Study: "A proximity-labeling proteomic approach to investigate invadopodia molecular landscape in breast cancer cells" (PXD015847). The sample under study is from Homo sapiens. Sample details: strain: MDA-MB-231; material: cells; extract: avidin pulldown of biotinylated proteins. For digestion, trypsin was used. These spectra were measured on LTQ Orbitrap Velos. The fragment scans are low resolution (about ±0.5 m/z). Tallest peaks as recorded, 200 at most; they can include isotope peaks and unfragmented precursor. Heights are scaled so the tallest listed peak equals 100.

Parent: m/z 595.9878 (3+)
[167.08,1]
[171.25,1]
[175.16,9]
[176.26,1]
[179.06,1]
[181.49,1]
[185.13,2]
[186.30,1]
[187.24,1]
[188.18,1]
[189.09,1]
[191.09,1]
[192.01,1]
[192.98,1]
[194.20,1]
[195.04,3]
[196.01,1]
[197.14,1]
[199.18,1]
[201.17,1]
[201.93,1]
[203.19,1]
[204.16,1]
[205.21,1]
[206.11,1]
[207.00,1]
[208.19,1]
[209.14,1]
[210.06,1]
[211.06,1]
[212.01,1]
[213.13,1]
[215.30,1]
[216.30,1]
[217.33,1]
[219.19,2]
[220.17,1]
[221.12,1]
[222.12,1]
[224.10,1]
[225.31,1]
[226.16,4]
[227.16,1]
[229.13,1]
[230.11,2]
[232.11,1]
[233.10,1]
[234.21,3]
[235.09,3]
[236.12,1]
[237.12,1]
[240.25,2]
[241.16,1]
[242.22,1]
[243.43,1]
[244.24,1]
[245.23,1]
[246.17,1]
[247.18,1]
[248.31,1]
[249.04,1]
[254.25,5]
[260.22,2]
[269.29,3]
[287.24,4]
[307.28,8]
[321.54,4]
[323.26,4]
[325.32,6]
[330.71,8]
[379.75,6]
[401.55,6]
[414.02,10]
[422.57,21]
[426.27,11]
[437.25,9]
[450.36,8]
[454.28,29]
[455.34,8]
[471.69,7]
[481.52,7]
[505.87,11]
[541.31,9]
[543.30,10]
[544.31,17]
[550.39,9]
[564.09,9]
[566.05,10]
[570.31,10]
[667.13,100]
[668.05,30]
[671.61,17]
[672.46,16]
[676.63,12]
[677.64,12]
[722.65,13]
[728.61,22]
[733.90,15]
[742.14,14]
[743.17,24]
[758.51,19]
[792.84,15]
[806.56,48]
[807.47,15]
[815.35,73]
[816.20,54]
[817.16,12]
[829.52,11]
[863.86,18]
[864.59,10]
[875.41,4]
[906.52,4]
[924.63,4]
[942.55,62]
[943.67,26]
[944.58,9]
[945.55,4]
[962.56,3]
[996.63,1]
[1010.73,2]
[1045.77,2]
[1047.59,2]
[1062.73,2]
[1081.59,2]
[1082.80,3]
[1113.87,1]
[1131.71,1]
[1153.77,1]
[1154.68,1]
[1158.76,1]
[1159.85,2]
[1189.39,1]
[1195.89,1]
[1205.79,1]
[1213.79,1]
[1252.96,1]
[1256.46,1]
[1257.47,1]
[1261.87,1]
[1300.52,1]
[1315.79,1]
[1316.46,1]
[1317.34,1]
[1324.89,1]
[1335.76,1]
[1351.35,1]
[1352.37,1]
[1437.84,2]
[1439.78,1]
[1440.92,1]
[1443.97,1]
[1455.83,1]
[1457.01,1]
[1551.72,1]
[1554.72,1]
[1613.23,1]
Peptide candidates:
1. RPAQ(deam)PHRPSPASSLQR: probable
Elemental formula: C75H124N28O23 | Theoretical neutral mass: 1784.9394 Da | Precursor error: +1.2 ppm | Matched intensity: 46% | From protein: SH3 and PX domain-containing protein 2A (SH3PXD2A, Q5TCZ1) | Protein positions: 585-600 | Protein's organism: Homo sapiens | Neutral mass: 1784.942 Da
Marked peaks:
175.16  y1
226.16  a2
254.25  b2
307.28  b3-H2O
325.32  b3
379.75  y7^2
426.27  a4
437.25  b4-NH3
454.28  b4
455.34  b4 M+1
505.87  b9-H2O^2 or y14-H2O^3
544.31  y15^3
667.13  y12^2
722.65  y13-H2O^2
758.51  y7
806.56  b15^2
815.35  y15^2
942.55  y9
943.67  y9 M+1
1081.59  y10-NH3